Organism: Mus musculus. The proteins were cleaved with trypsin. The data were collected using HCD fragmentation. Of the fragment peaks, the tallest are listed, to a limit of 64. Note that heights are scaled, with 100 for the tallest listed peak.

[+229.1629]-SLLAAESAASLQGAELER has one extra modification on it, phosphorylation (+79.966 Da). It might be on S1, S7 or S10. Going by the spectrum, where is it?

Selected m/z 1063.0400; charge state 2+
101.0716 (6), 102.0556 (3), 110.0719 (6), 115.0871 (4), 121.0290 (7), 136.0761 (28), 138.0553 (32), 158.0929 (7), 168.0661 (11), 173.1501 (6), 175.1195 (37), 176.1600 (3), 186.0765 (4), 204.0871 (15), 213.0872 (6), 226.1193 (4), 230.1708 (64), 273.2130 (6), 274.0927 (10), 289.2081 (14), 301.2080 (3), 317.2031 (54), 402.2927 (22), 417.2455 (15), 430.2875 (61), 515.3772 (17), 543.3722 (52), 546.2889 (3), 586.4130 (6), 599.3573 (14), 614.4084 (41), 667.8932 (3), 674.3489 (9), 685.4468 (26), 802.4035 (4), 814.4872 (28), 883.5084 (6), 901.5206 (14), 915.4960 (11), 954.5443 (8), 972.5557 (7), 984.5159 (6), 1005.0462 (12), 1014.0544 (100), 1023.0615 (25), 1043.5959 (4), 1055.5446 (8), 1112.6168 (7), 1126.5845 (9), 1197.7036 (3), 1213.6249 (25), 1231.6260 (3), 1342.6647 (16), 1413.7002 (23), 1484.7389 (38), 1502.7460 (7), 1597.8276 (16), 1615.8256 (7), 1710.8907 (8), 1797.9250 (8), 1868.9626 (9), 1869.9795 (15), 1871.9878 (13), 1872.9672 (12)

Fits S10, not S7: b7 at 901.5206, b8 at 972.5557 and b9 at 1043.5959. What is seen for b1 at 317.2031, b2 at 430.2875 and b3 at 543.3722 fits S10 and does not fit S1. S10 carries the modification: [+229.1629]-SLLAAESAAS[+79.9663]LQGAELER.

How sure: 99%
Annotation:
175.1195,y1
417.2455,y3
546.2889,y4
674.3489,y6
802.4035,y7
915.4960,y8
317.2031,b1
430.2875,b2
543.3722,b3
614.4084,b4
685.4468,b5
814.4872,b6
901.5206,b7
972.5557,b8
1043.5959,b9
158.0929,y1-NH3
984.5159,y9-H3PO4
1055.5446,y10-H3PO4
1126.5845,y11-H3PO4
1213.6249,y12-H3PO4
1342.6647,y13-H3PO4
1413.7002,y14-H3PO4
1484.7389,y15-H3PO4
1597.8276,y16-H3PO4
883.5084,b7-H2O
954.5443,b8-H2O
1112.6168,b10-H3PO4
289.2081,a1
402.2927,a2
515.3772,a3
586.4130,a4
1014.0544,precursor-H3PO4++
101.0716,imm(Q)
102.0556,imm(E)
230.1708,cleaved tag